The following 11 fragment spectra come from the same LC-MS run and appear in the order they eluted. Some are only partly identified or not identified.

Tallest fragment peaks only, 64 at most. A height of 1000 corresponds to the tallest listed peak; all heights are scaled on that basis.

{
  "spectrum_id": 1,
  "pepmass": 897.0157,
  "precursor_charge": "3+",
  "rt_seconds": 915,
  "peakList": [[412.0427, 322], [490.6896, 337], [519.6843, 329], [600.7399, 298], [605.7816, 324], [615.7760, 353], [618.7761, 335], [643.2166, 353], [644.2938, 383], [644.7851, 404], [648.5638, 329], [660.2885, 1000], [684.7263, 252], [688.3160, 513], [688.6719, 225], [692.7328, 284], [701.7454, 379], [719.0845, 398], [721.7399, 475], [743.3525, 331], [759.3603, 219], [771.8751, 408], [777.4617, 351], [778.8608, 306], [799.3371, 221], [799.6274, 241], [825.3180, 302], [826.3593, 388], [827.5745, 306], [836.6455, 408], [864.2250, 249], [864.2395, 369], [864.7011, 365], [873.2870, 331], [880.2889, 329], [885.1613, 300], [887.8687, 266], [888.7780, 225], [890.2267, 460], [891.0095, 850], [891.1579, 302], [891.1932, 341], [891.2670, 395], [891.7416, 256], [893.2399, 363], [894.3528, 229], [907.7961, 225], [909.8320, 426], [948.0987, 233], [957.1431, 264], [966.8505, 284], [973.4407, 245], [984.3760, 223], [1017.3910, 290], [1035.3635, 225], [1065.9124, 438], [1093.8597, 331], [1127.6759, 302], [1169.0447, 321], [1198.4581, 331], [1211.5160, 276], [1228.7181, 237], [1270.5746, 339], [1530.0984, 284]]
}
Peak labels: y6 (688.3160), y7 +A (759.3603), y12++ (615.7760), y13++ +G (644.2938), y16++ +PTA (778.8608), b7 (799.3371), b12++ (701.7454), b20++ (1065.9124), y13-NH3 (1270.5746), b9-H3PO4 (1035.3635), b12-H2O++ (692.7328), b13-NH3++ (721.7399), b23-H2O++ (1198.4581), precursor-H2O+++ (891.0095)
Peptide: ESDHSRSS(ph)S(ph)PTAGPSTEGAEGPEEK
Certainty: long shot
Next best: ES(ph)DHSRSSS(ph)PTAGPSTEGAEGPEEK, long shot; ESDHS(ph)RSSS(ph)PTAGPSTEGAEGPEEK, long shot; ESDHSRS(ph)SS(ph)PTAGPSTEGAEGPEEK, long shot
Too few site-determining ions to place the modification firmly.

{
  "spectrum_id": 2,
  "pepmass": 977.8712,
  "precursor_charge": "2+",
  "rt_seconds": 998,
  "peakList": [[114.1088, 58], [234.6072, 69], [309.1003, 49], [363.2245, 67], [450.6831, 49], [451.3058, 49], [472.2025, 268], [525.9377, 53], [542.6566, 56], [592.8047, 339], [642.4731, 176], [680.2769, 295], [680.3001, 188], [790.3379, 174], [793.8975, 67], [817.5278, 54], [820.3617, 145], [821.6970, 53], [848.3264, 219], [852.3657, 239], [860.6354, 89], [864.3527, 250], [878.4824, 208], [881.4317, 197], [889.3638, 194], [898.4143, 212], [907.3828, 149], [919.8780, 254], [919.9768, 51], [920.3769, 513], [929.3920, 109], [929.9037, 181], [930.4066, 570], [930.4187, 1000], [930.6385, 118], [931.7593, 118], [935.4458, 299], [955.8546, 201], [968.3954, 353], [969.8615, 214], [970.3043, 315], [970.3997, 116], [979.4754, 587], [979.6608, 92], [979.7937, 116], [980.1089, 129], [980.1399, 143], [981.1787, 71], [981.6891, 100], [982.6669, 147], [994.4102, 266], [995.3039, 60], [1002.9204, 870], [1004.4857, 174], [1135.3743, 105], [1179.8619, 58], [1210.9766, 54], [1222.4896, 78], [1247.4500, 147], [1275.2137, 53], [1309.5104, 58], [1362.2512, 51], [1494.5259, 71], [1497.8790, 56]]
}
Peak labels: y6 (680.2769), y9 +SSN (968.3954), y10 +S(ph) (1135.3743), y14 (1494.5259), b8 (820.3617), y13-H3PO4 (1309.5104), b9-H3PO4 (889.3638), b9-NH3 (970.3043)
Peptide: METVSNASS(ph)SSNPSS(ph)PGR
Certainty: long shot
Next best: METVSNASSSS(ph)NPSS(ph)PGR, long shot; METVSNASS(ph)SSNPS(ph)SPGR, long shot; METVSNASSS(ph)SNPSS(ph)PGR, long shot
Too few site-determining ions to place the modification firmly.

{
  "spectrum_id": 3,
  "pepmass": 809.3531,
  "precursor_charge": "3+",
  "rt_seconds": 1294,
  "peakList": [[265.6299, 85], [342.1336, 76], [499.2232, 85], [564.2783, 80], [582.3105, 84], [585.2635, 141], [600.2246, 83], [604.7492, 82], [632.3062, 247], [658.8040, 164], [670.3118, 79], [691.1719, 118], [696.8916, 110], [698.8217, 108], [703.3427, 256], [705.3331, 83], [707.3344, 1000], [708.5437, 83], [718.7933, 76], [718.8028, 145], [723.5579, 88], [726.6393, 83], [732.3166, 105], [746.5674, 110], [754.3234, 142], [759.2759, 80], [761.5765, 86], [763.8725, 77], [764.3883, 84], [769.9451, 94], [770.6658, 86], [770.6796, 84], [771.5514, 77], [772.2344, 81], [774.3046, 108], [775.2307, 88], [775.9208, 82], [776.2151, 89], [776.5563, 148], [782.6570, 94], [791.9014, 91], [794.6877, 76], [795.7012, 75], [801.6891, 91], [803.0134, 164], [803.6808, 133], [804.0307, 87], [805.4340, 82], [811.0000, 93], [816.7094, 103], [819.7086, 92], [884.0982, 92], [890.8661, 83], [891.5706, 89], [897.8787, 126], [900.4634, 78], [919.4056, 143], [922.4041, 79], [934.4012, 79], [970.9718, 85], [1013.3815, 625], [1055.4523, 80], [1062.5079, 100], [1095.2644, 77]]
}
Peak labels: y6 (632.3062), y7 +A (703.3427), y9 +SE (919.4056), y13++ (658.8040), y14++ +P (707.3344), y15++ +L (763.8725), b9 (1013.3815), b13++ (718.8028), b14++ +A (754.3234), b17++ +SEA (897.8787), y14-NH3++ (698.8217), b14-H3PO4++ (705.3331), precursor-NH3+++ (803.6808)
Peptide: GSKS(ph)EDSELPPQTASEAPSEGSR
Certainty: long shot
Next best: GS(ph)KSEDSELPPQTASEAPSEGSR, long shot; GSKSEDS(ph)ELPPQTASEAPSEGSR, long shot
Too few site-determining ions to place the modification firmly.
Taxon: Homo sapiens

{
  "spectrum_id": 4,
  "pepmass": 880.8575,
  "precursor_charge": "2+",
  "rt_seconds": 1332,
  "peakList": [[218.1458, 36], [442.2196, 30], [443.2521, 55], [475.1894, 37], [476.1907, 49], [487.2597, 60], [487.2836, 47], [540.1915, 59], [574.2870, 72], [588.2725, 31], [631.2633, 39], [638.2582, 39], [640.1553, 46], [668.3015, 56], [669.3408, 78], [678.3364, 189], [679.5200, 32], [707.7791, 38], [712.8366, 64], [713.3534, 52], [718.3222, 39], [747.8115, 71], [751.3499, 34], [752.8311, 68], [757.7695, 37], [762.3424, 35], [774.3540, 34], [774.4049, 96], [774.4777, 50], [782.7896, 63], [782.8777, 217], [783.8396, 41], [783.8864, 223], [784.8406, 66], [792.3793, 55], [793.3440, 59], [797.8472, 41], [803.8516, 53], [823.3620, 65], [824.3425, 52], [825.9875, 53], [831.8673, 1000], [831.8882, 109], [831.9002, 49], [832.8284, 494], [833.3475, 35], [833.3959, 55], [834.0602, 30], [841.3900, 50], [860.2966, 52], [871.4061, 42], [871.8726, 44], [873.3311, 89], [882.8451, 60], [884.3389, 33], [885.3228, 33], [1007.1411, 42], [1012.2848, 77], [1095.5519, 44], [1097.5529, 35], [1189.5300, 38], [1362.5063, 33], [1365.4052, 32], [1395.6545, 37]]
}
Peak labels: y4 (487.2597), y5 +S (574.2870), y7 +SL (774.4049), y10 +PSH (1095.5519), y12++ +PY (678.3364), y13-H3PO4++ (712.8366), y13-H2O++ (752.8311), precursor-H3PO4++ (831.8673)
Peptide: S(ph)AS(ph)PYPSHSLSSPQR
Certainty: very likely
Next best: nothing close
Chemical formula: C68H107N21O30P2 | Cleavages seen: 5 of 14 | Taxon: Homo sapiens

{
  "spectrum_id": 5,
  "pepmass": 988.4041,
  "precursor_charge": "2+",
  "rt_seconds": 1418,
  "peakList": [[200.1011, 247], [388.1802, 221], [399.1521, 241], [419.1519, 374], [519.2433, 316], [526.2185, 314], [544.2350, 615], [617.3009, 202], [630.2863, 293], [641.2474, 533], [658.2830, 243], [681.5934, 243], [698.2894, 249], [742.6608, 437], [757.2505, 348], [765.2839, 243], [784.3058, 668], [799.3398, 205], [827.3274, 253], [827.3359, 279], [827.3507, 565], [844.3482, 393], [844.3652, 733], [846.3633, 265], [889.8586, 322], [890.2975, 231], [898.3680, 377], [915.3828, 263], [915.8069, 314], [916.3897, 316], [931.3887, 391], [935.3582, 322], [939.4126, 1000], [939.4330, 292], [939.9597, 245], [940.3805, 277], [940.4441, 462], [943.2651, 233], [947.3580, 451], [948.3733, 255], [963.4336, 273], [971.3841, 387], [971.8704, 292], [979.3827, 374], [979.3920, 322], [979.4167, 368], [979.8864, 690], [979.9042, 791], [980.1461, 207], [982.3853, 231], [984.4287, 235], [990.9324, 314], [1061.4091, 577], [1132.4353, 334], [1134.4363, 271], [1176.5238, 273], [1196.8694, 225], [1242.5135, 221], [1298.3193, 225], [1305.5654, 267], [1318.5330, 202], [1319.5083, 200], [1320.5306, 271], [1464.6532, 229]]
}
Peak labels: y5 (617.3009), y7 +Y(ph)S (947.3580), y8 +N (1061.4091), y9 +A (1132.4353), y10 +W (1318.5330), b2 +QA (200.1011), b5 +SEQ (544.2350), b6 +N (658.2830), b7 +W (844.3652), b8 +A (915.3828), b4-NH3 (399.1521), b5-H2O (526.2185), b6-NH3 (641.2474), b7-NH3 (827.3359), b8-NH3 (898.3680), a6 (630.2863), precursor-H3PO4++ (939.4126), precursor-H2O++ (979.3920), precursor-NH3++ (979.8864)
Peptide: QASEQNWANY(ph)SAEQNR
Certainty: likely
Next best: QASEQNWANYS(ph)AEQNR, long shot
Too few site-determining ions to place the modification firmly.
Taxon: Homo sapiens

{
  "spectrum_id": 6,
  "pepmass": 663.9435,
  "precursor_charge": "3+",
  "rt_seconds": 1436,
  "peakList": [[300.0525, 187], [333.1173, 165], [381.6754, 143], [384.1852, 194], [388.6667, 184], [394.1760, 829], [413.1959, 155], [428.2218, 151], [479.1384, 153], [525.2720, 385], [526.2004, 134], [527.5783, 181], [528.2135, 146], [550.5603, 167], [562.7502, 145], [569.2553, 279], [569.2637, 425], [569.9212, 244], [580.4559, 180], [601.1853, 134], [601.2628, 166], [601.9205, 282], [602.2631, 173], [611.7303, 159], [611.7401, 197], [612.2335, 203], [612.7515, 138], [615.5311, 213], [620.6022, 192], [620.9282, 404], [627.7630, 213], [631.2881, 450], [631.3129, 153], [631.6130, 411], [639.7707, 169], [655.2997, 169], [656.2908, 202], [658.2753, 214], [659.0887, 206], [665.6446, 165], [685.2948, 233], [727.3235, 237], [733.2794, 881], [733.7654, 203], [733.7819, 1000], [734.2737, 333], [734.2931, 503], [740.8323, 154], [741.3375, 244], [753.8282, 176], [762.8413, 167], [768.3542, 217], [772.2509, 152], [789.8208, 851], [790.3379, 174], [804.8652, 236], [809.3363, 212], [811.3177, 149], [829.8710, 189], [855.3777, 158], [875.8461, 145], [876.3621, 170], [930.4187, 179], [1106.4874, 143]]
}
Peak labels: y4 (526.2004), y10++ (611.7401), y13++ +GGE (733.2794), y14++ +L (789.8208), y17+++ +PGA (601.9205), y18+++ +G (620.9282), b6 (525.2720), b9 +GGE (768.3542), y4-H3PO4 (428.2218), y10-H3PO4++ (562.7502), y14-H3PO4++ (740.8323), y16-H3PO4++ (804.8652), b5-H2O (394.1760), precursor-H3PO4+++ (631.2881), precursor-NH3+++ (658.2753), y13++ isotope (733.7819), y14-H3PO4++ isotope (741.3375)
Peptide: EGPGALGGEPS(ph)PPTHS(ph)PSR
Certainty: toss-up
Next best: EGPGALGGEPS(ph)PPTHSPS(ph)R, long shot; EGPGALGGEPSPPT(ph)HS(ph)PSR, long shot
Too few site-determining ions to place the modification firmly.
Taxon: Homo sapiens

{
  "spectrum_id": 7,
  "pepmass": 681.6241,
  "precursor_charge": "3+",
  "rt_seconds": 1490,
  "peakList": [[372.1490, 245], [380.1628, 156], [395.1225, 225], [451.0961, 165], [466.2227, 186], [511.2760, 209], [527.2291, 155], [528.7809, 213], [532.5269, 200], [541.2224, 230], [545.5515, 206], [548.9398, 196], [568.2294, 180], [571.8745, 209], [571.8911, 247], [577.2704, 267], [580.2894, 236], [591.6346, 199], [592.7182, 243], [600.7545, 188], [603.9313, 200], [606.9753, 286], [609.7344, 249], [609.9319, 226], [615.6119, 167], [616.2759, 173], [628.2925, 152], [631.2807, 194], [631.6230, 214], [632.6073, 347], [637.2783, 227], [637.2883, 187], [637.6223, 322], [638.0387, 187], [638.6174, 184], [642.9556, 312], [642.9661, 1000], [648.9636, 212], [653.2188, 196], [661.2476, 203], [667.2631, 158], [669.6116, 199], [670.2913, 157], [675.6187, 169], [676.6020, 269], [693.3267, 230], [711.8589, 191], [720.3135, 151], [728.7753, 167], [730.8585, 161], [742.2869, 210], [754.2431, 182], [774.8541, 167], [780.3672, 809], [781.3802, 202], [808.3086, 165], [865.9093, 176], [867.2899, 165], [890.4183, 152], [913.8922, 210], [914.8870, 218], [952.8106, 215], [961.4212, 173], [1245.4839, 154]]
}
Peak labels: y6 (693.3267), y7 +S (780.3672), y12++ (720.3135), y16++ (913.8922), y11-NH3++ (628.2925), b7-NH3 (754.2431), b8-H2O (867.2899), b11-H2O (1245.4839), b12-NH3++ (667.2631), precursor-H3PO4+++ (648.9636), precursor-H2O+++ (675.6187)
Peptide: ESSNSVS(ph)NHQLSGFDQAR
Certainty: long shot
Next best: ESSNS(ph)VSNHQLSGFDQAR, long shot; ESS(ph)NSVSNHQLSGFDQAR, long shot
Too few site-determining ions to place the modification firmly.

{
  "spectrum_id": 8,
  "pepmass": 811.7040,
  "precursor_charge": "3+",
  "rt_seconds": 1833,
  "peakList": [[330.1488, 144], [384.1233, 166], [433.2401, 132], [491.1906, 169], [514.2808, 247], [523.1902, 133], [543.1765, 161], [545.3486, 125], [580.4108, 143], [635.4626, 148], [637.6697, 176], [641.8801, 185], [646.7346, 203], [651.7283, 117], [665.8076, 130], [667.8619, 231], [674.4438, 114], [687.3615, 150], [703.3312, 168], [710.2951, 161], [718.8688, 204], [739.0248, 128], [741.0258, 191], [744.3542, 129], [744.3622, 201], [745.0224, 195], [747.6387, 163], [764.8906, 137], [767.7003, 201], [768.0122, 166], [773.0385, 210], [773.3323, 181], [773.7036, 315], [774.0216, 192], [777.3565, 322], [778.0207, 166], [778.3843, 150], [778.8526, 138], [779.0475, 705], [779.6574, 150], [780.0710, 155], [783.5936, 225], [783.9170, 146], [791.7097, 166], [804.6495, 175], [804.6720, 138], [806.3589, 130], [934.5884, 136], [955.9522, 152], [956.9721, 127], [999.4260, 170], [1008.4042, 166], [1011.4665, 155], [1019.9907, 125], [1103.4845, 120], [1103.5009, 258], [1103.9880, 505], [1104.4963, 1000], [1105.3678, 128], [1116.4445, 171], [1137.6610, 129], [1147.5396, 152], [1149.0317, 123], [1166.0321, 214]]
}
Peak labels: y4 (545.3486), y12++ (667.8619), y17++ (955.9522), y18++ +Q (1019.9907), y19++ +S(ph) (1103.4845), b4 (523.1902), y18-NH3++ (1011.4665), precursor-H3PO4+++ (779.0475)
Peptide: NIS(ph)QDMTQTSGTNLTSEELRK
Certainty: long shot
Next best: NISQDMTQTSGTNLTS(ph)EELRK, long shot; NISQDMTQTSGTNLT(ph)SEELRK, long shot; NISQDMTQTS(ph)GTNLTSEELRK, long shot
Too few site-determining ions to place the modification firmly.

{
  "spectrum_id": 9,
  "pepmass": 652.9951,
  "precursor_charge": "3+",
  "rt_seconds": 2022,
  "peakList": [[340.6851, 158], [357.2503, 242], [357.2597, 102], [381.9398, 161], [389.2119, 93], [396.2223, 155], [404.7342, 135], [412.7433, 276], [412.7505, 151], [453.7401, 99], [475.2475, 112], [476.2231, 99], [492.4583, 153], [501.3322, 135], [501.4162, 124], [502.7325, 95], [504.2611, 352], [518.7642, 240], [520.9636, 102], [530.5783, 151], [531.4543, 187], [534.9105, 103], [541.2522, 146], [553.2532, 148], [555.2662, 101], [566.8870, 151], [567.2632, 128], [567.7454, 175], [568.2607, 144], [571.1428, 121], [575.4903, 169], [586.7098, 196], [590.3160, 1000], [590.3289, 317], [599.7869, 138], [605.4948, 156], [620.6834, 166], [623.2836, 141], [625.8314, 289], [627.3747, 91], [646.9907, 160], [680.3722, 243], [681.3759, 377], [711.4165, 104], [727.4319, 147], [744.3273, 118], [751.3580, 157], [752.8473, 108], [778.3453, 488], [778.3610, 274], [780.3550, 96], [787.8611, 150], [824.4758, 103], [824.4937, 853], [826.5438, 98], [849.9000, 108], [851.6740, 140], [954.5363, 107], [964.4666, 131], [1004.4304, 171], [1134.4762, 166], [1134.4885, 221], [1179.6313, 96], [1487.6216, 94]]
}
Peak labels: y3 +PLK (357.2503), y6 +QEI (727.4319), y7 +P (824.4937), y7++ (412.7505), y10 +PEE (1179.6313), y10++ (590.3160), y11++ +A (625.8314), b8 (778.3453), b10 +PE (1004.4304), b10++ (502.7325), b14 (1487.6216), b14++ (744.3273), b8-H3PO4 (680.3722), b8-H3PO4++ (340.6851), b9-H3PO4++ (389.2119), b10-H3PO4++ (453.7401), precursor-H2O+++ (646.9907), int(PGLGA) (396.2223)
Peptide: SKS(ph)PGLGAPEEPQEIPLK
Certainty: toss-up
Next best: S(ph)KSPGLGAPEEPQEIPLK, long shot
Too few site-determining ions to place the modification firmly.
Taxon: Homo sapiens

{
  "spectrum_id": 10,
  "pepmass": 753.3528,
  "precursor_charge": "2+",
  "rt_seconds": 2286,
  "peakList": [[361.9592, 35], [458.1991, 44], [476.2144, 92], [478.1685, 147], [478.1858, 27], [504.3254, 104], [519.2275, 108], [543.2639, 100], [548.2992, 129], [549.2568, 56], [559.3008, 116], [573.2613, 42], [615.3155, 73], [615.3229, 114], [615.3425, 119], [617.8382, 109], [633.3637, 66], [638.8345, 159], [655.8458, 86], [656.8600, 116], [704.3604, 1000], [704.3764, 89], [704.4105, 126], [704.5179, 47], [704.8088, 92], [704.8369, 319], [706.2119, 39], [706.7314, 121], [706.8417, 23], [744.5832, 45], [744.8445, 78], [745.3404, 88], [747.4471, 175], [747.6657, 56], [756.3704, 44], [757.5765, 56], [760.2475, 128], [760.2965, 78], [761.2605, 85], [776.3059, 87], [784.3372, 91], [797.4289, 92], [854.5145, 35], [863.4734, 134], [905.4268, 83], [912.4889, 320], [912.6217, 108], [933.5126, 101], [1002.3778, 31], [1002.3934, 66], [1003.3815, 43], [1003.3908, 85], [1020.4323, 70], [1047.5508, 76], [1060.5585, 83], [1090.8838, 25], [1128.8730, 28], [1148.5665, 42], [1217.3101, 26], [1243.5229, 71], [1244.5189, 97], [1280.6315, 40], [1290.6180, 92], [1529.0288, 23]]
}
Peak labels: y4 (504.3254), y5 +E (633.3637), y9 (1047.5508), b6 (760.2475), b8 +IE (1002.3778), y5-H2O (615.3425), b4-H3PO4 (476.2144), precursor-H3PO4++ (704.3604), precursor-NH3++ (744.8445), precursor-NH3++ isotope (745.3404)
Peptide: KYS(ph)DADIEPFLK
Certainty: likely
Next best: KY(ph)SDADIEPFLK, long shot
Too few site-determining ions to place the modification firmly.
Taxon: Homo sapiens

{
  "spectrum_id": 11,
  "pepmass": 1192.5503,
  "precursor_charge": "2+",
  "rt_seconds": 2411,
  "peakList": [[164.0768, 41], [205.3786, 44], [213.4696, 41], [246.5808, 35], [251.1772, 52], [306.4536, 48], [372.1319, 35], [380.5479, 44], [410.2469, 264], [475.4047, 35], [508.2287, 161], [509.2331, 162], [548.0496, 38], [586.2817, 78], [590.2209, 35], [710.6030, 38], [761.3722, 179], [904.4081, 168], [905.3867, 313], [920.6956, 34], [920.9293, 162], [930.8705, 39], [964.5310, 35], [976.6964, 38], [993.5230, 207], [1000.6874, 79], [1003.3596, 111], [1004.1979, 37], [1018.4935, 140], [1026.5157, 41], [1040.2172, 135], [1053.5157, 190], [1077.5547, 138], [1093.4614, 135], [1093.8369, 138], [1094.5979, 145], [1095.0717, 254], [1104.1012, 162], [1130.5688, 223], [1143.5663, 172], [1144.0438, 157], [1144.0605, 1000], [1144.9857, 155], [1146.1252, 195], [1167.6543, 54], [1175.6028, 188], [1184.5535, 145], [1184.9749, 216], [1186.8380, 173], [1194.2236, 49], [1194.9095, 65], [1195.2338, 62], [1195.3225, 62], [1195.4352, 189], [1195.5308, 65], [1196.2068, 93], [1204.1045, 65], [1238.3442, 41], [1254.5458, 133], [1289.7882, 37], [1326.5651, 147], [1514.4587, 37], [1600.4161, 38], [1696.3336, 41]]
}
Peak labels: y11 (1254.5458), b4 (508.2287), b8 (904.4081), b10 +II (1130.5688), b4-H3PO4 (410.2469), b17-H2O++ (920.9293), precursor-H3PO4++ (1143.5663)
Peptide: GRLT(ph)PSPDIIVLSDNEASS(ph)PR
Certainty: toss-up
Next best: GRLT(ph)PSPDIIVLSDNEAS(ph)SPR, long shot; GRLT(ph)PSPDIIVLS(ph)DNEASSPR, long shot
Too few site-determining ions to place the modification firmly.

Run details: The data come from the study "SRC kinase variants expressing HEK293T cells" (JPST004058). Sample: Homo sapiens. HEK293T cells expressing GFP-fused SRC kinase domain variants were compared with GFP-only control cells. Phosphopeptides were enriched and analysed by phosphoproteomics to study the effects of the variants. The sample: strain: HEK293T; material: cell lysate; extract: TiO2 phosphopeptide enrichment; genotype: GFP only (control). The digest was prepared with trypsin.